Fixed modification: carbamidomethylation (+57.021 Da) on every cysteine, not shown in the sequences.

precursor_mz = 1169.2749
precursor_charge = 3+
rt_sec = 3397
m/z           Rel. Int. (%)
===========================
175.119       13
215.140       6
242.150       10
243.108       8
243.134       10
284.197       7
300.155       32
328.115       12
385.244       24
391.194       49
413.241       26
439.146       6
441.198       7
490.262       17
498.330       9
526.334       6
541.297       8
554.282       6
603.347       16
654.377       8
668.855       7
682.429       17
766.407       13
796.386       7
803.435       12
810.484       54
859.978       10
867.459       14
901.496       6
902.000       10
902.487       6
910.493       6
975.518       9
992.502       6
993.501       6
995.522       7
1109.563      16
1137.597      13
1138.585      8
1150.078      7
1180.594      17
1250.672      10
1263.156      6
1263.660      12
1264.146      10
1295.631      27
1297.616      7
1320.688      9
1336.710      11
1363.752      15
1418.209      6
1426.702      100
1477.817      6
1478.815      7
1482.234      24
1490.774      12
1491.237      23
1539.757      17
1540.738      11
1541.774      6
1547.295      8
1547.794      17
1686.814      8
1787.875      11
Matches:
  RLEGLIQPDDLINQLTFIMDANQTYLVSER - firm
Calculated monoisotopic mass: 3504.7923 Da
Protein: FAS-associated factor 2 (FAF2, Q96CS3)
Residues: 248-277
Taxon: Homo sapiens
Observed mass: 3504.803 Da
Residues the ladder does not order: R1-I6, P8-D10, I18-M19, S28-E29
Peaks accounted for:
mz,ion
175.12,y1
215.14,internal LT
242.15,internal IQ
243.11,internal NQ
243.13,internal LE
284.20,internal GLI
300.16,internal LEG
328.12,internal PDD
391.19,y3
413.24,internal LEGL
441.20,internal PDDL
490.26,y4
554.28,internal PDDLI
603.35,y5
682.43,b6
766.41,y6
803.44,b14^2
810.48,b7
859.98,b15^2
867.46,y7
901.50,b16-H2O^2
902.00,b16-NH3^2
910.49,b16^2
975.52,b17-NH3^2
995.52,y8
1109.56,y9
1137.60,b10
1180.59,y10
1250.67,b11
1295.63,y11
1363.75,b12
1477.82,b13
1478.82,b13 13C
1539.76,y13
1686.81,y14
1787.88,y15

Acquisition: This one is from Homo sapiens. Peptides were fragmented with HCD.